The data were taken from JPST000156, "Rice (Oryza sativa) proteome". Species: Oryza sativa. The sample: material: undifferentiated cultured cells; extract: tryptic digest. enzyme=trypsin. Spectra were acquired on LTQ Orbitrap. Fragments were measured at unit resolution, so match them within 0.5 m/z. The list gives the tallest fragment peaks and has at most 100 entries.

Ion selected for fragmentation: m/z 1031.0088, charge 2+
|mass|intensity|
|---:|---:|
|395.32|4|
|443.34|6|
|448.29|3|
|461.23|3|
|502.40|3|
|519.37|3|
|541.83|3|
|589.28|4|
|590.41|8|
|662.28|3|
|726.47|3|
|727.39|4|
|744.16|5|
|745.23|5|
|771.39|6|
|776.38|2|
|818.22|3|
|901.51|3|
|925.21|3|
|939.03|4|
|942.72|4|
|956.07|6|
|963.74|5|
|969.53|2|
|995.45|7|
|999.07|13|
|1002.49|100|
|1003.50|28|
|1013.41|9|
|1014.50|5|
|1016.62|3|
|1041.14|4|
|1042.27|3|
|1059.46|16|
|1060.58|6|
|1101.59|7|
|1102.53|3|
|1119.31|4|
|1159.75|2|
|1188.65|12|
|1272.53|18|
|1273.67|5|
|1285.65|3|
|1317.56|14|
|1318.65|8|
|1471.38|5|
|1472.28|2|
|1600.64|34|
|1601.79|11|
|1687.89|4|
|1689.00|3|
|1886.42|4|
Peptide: IM(ox)LSPSVESVPEWAAC(cam)IR (high)
Modifications: oxidation on M2 and carbamidomethylation on C16 | Molecular formula: C90H145N23O28S2 | Calculated monoisotopic mass: 2060.0071 Da | Bonds covered: 10 of 17 | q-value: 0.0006 | Residues the ladder does not order: I1-L3, P5-V7, P11-E12, C16-R18
Annotated peaks: 443.34 -> b4-H2O | 448.29 -> y3 | 461.23 -> b4 | 519.37 -> y4 | 590.41 -> y5 | 726.47 -> b7-H2O | 744.16 -> b7 | 776.38 -> y6 | 1002.49 -> y8 | 1003.50 -> y8 iso1 | 1059.46 -> b10 | 1060.58 -> b10 iso1 | 1101.59 -> y9 | 1102.53 -> y9 iso1 | 1188.65 -> y10 | 1285.65 -> b12 | 1317.56 -> y11 | 1318.65 -> y11 iso1 | 1600.64 -> y14 | 1601.79 -> y14 iso1 | 1687.89 -> y15 | 1689.00 -> y15 iso1